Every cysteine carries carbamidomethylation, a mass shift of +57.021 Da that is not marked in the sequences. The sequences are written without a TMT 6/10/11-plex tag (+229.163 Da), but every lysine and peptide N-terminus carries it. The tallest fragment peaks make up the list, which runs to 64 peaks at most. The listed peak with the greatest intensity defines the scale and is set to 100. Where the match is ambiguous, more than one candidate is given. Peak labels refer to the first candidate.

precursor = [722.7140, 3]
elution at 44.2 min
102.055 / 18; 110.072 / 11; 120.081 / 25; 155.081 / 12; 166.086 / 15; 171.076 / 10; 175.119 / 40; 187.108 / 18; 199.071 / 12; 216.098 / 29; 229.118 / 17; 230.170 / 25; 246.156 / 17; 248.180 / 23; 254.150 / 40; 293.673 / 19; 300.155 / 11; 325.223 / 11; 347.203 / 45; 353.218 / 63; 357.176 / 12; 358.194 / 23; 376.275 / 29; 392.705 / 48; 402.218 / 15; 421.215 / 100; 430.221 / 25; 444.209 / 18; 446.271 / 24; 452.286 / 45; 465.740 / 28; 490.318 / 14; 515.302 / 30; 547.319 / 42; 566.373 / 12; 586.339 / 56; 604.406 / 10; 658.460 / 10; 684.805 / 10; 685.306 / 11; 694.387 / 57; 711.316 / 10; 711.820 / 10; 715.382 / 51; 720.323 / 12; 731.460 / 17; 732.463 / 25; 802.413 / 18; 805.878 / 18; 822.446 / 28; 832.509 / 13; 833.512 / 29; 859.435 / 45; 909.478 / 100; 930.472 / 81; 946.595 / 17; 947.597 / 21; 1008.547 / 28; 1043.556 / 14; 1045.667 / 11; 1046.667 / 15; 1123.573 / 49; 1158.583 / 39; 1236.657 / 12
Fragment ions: 175.119 (y1 +R), 246.156 (y2 +A), 347.203 (y3 +T), 446.271 (y4 +V), 547.319 (y5 +T), 694.387 (y6 +F), 822.446 (y7 +Q), 909.478 (y8 +S), 1008.547 (y9 +V), 1123.573 (y10 +D), 1236.657 (y11 +L), 402.218 (b2 +GD), 515.302 (b3 +L), 586.339 (b4 +A), 715.382 (b5 +E), 802.413 (b6 +S), 859.435 (b7 +G), 930.472 (b8 +A), 1043.556 (b9 +L), 1158.583 (b10 +D), 187.108 (int. VS), 216.098 (int. SQ), 229.118 (int. DL), 300.155 (int. DLA), 357.176 (int. GALD), 102.055 (immonium E), 120.081 (immonium F), 230.170 (cleaved tag)
Proposed sequence: GDLAESGALDVSQFTVTAR
Assignment confidence: confident
Mods: only the fixed ones
Formula: C90[13C]4H153N24[15N]O33
Matched intensity: 54%
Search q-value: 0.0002
Measured neutral mass: 2165.120 Da
Order not shown by the fragments: G1-D2

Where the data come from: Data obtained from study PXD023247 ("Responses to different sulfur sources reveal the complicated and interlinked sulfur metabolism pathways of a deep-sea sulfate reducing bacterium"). Sample species: Oceanidesulfovibrio marinus. Experimental condition: run type: fraction series; strain: CS1; material: cells. Protein digestion was performed with trypsin. Which instrument and fragmentation? Q Exactive Plus and HCD.